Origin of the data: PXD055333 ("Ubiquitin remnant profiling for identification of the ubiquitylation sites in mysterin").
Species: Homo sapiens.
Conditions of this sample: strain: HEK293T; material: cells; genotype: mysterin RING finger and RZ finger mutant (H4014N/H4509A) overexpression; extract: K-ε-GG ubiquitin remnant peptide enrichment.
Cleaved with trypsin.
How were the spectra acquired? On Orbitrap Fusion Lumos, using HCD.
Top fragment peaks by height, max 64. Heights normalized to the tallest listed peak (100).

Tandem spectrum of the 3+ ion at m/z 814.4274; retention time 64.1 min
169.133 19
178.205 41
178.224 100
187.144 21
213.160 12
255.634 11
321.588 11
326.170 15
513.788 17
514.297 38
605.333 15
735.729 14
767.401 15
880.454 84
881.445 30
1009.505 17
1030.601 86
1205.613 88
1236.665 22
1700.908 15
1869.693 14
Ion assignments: y4+ at 514.297, y8+ at 880.454, y9+ at 1009.505, y11+ at 1205.613, b8+ at 767.401, b11+ at 1236.665, a2+ at 169.133, PVE internal at 326.170
Ranked matches:
  VPSSPAVEK[+114.0429]QVPVEPGPDPELR | 60%